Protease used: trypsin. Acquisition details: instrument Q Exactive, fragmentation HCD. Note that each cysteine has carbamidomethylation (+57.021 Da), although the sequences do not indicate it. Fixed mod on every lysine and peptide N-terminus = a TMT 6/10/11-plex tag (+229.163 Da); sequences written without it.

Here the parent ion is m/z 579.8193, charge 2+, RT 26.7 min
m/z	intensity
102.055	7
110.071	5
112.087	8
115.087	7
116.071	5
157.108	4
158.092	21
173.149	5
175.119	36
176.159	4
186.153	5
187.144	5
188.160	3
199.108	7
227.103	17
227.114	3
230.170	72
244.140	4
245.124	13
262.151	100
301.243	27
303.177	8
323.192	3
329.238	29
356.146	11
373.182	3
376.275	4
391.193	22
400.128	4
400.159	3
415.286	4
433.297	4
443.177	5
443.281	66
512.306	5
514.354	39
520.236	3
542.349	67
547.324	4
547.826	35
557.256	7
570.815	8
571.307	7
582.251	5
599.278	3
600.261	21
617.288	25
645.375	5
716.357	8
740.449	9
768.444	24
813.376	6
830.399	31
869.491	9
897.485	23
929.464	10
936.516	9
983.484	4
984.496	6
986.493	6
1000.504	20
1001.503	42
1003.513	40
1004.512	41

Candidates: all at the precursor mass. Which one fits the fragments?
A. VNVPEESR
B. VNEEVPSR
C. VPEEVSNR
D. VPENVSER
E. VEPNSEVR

The answer is VNVPEESR, option A.

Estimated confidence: 99%
Marked peaks:
mz,ion
102.06,immonium E
112.09,immonium R-NH3
157.11,y1-H2O
158.09,y1-NH3
175.12,y1
199.11,int. PE-CO
227.10,int. PE
230.17,tag ion
244.14,y2-H2O
245.12,y2-NH3
262.15,y2
301.24,a1
329.24,b1
356.15,int. PEE
373.18,y3-H2O
391.19,y3
415.29,a2
443.18,int. PEES
443.28,b2
514.35,a3
520.24,y4
542.35,b3
570.82,prec-H2O^2
571.31,prec-NH3^2
599.28,y5-H2O
600.26,y5-NH3
617.29,y5
716.36,y6
740.45,a5
768.44,b5
813.38,y7-NH3
830.40,y7
869.49,a6
897.49,b6